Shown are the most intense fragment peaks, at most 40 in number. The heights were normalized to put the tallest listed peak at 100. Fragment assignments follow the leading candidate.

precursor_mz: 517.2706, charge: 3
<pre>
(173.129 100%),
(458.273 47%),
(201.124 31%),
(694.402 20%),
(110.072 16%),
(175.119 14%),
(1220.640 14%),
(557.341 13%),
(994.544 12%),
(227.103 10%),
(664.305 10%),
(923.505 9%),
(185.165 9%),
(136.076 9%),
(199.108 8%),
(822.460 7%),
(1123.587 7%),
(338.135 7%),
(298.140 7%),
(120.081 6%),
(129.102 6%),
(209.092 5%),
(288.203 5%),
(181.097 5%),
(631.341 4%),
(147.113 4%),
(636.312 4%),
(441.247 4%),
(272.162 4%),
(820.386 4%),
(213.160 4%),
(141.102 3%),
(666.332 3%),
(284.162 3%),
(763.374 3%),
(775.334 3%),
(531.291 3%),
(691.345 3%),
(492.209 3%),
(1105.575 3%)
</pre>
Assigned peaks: a2 (173.129) | y4 (458.273) | b2 (201.124) | y6 (694.402) | immonium H (110.072) | y1 (175.119) | y11 (1220.640) | y5 (557.341) | y9 (994.544) | internal-EP (227.103) | internal-PEATQH (664.305) | y8 (923.505) | internal-EP-CO (199.108) | y7 (822.460) | y10 (1123.587) | internal-PEA (298.140) | internal-EP-H2O (209.092) | y4-NH3 (441.247) | internal-VPS (284.162) | y10-H2O (1105.575)
Peptide call: SLEPEATQHVPSVR
Confidence: 0.99
Mods: none
Elemental formula: C66H108N20O23
Precursor mass error: +0.2 ppm
Intensity explained: 79%
Bonds covered: 10 of 13
Neutral mass: 1548.790 Da
Residues the ladder does not order: S1-L2, P11-V13

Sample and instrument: Species listed for the study: Spodoptera frugiperda and Trichoplusia ni. Conditions of this sample: strain: Sf21; material: cells; extract: tryptic peptides, high pH reversed-phase prefractionated; method: MaxQuant Andromeda peak list, HCD FTMS. The proteins were cleaved with trypsin. Peaks come from MaxQuant's processed lists, in which most multiply charged fragments are given as 1+.